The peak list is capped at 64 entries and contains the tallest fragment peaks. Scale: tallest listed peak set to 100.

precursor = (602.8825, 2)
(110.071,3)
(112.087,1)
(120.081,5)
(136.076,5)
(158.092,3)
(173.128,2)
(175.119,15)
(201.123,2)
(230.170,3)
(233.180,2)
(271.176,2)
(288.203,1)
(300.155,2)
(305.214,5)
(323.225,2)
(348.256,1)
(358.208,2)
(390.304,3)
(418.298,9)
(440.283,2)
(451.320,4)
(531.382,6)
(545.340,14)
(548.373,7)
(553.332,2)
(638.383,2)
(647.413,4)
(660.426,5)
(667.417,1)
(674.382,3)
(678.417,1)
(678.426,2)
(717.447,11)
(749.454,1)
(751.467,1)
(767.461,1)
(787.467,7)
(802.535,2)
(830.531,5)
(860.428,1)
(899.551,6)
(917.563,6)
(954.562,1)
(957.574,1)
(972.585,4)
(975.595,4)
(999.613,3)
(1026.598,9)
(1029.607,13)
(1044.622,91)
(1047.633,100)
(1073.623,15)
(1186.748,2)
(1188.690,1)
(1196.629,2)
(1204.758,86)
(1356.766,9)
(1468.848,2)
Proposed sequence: (+304.21)-LLEGLSLR
Chance of being right: 0.99
Mods: a TMTpro tag on the N-terminus
Monoisotopic mass: 1203.7512 Da
Precursor error: -0.6 ppm
Intensity explained: 38%
Backbone bonds with an ion: 7 of 7
Protein: PDZ domain-containing protein 8 (Pdzd8, D3ZXY2)
Residues: 138-145
Neutral mass: 1203.750 Da
Annotated peaks: 112.09 immonium R-NH3 | 158.09 y1-NH3 | 175.12 y1 | 271.18 y2-NH3 | 288.20 y2 | 305.21 whole tag | 358.21 y3-NH3 | 390.30 a1 | 418.30 b1 | 531.38 b2 | 545.34 y5 | 660.43 b3 | 674.38 y6 | 717.45 b4 | 787.47 y7 | 802.54 a5 | 830.53 b5 | 899.55 b6-H2O | 917.56 b6 | 1204.76 prec

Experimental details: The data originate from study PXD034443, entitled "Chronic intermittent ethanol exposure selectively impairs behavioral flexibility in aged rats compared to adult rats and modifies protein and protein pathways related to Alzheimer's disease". The sample analysed here came from Rattus norvegicus. Proteolysis: trypsin. The peptides were measured on Q Exactive HF.